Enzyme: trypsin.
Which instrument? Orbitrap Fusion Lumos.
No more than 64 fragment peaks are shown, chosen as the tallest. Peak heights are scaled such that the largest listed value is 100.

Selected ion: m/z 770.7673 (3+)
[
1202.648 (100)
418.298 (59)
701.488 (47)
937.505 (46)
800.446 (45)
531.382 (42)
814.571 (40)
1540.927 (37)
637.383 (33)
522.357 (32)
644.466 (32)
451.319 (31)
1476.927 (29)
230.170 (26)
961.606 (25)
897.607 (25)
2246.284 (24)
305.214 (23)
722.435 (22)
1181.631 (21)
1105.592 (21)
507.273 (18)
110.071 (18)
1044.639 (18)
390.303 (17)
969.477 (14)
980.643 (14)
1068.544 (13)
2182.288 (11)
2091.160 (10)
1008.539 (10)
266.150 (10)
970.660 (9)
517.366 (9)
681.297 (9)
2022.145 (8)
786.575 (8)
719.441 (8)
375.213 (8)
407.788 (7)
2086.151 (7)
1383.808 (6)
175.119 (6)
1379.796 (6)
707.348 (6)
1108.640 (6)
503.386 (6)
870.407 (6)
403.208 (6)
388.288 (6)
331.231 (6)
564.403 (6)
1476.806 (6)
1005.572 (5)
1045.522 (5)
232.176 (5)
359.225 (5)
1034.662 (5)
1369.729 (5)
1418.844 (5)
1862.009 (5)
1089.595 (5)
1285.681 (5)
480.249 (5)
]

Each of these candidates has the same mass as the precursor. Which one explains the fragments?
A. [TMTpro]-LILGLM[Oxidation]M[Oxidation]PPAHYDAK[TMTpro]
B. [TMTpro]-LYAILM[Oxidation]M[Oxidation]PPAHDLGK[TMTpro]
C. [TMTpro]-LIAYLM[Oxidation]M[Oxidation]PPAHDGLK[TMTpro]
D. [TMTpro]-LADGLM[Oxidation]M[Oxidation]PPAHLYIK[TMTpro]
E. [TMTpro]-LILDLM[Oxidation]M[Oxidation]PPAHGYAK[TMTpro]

It's A: [TMTpro]-LILGLM[Oxidation]M[Oxidation]PPAHYDAK[TMTpro].

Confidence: very high, 99%
Fragment ions: 451.319 is y1 | 522.357 is y2 | 637.383 is y3 | 800.446 is y4 | 937.505 is y5 | 1008.539 is y6 | 1105.592 is y7 | 1202.648 is y8 | 418.298 is b1 | 531.382 is b2 | 644.466 is b3 | 701.488 is b4 | 814.571 is b5 | 961.606 is b6 | 1108.640 is b7 | 1285.681 is y9-CH4SO | 897.607 is b6-CH4SO | 1044.639 is b7-CH4SO | 390.303 is a1 | 503.386 is a2 | 786.575 is a5 | 266.150 is int. PPA | 403.208 is int. PPAH | 681.297 is int. PPAHYD | 110.071 is imm. H | 305.214 is tag ion